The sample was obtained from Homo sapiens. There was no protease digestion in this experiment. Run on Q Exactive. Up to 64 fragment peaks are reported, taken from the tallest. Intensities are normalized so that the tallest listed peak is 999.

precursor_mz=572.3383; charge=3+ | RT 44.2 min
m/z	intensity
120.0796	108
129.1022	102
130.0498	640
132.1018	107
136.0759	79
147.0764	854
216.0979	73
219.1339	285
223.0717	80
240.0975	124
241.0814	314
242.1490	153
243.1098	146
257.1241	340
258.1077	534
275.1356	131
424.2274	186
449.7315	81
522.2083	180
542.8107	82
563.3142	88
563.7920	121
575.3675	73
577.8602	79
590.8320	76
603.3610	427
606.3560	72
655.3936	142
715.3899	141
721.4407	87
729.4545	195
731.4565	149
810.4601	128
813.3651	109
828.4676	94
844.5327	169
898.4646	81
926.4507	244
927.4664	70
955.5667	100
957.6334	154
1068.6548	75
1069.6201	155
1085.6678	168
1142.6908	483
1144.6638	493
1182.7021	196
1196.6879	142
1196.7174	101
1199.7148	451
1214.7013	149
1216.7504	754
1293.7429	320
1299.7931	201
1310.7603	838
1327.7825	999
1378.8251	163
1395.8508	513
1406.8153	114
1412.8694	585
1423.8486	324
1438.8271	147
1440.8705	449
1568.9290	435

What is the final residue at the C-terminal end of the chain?
Q = glutamine.

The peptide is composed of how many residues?
A total of 14 residues.

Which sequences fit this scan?
VTRVFKLLQNQIQQ
Assignment confidence: confident
Runners-up: none in contention

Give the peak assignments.
120.0796 immonium F, 130.0498 y1-NH3+, 147.0764 y1+, 242.1490 internal-LQ, 243.1098 internal-QN, 257.1241 y2-H2O+, 258.1077 y2-NH3+, 275.1356 y2+, 575.3675 a5+, 603.3610 b5+, 655.3936 b11-H2O++, 731.4565 b6+, 844.5327 b7+, 957.6334 b8+, 1068.6548 b9-NH3+, 1182.7021 b10-NH3+, 1199.7148 b10+, 1299.7931 a11+, 1310.7603 b11-NH3+, 1327.7825 b11+, 1412.8694 a12+, 1423.8486 b12-NH3+, 1440.8705 b12+, 1568.9290 b13+

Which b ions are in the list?
b5, b6, b7, b8, b10, b11, b12 and b13.

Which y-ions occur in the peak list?
y1 and y2.

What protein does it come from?
Leucyl-cystinyl aminopeptidase (LNPEP, Q9UIQ6), residues 792 to 805.